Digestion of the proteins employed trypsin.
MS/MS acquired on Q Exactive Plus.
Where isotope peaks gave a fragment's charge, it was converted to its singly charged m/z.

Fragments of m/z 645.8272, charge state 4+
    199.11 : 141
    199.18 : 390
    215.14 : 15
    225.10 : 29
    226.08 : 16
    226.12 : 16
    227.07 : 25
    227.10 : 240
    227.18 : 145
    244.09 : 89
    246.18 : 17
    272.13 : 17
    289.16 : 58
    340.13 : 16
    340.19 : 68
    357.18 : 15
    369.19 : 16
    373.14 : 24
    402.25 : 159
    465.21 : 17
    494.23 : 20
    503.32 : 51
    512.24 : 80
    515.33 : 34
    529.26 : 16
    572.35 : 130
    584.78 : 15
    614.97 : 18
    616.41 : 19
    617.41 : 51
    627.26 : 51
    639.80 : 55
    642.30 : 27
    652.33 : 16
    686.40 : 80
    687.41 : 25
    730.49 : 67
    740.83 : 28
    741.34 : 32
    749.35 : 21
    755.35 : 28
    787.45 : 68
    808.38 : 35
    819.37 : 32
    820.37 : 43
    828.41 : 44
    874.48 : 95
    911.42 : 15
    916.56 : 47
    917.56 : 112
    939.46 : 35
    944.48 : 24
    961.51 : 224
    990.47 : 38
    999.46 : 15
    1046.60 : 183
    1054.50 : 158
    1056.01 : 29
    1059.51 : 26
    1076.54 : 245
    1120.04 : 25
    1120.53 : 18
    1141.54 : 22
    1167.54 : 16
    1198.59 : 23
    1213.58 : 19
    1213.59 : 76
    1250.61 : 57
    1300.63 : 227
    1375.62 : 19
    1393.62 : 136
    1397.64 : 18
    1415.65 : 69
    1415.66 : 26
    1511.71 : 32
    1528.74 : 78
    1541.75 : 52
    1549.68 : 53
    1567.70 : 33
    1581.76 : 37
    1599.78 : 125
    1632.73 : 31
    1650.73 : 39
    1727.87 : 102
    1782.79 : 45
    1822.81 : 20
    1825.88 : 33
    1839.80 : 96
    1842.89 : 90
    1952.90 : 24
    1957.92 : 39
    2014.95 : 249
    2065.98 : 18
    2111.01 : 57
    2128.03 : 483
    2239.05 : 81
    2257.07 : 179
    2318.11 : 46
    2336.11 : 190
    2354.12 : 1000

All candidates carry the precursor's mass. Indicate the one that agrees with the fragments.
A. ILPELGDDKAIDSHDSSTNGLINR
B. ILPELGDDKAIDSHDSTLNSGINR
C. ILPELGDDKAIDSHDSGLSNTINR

Choice A (ILPELGDDKAIDSHDSSTNGLINR).

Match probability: 99%
Peaks accounted for: {"y2": 289.16, "y3": 402.25, "y4": 515.33, "y5": 572.35, "y6": 686.40, "y7": 787.45, "y8": 874.48, "y9": 961.51, "y10": 1076.54, "y11": 1213.59, "y12": 1300.63, "y13": 1415.65, "y14": 1528.74, "y15": 1599.78, "y16": 1727.87, "y17": 1842.89, "y17+++": 614.97, "y18": 1957.92, "y19": 2014.95, "y20": 2128.03, "y21": 2257.07, "y22": 2354.12, "b2": 227.18, "b20": 2065.98, "y2-NH3": 272.13, "y9-NH3": 944.48, "y10-NH3": 1059.51, "y12-NH3++": 642.30, "y13-H2O": 1397.64, "y14-NH3": 1511.71, "y15-H2O": 1581.76, "y17-NH3": 1825.88, "y19-NH3++": 999.46, "y20-NH3": 2111.01, "y20-NH3++": 1056.01, "y21-H2O": 2239.05, "y21-H2O++": 1120.04, "y21-NH3++": 1120.53, "y22-H2O": 2336.11, "a2": 199.18, "int PE-CO": 199.11, "int SH": 225.10, "int PE": 227.10, "int DSH": 340.13, "int LPE": 340.19, "int PELGD": 512.24, "int PELGDD": 627.26}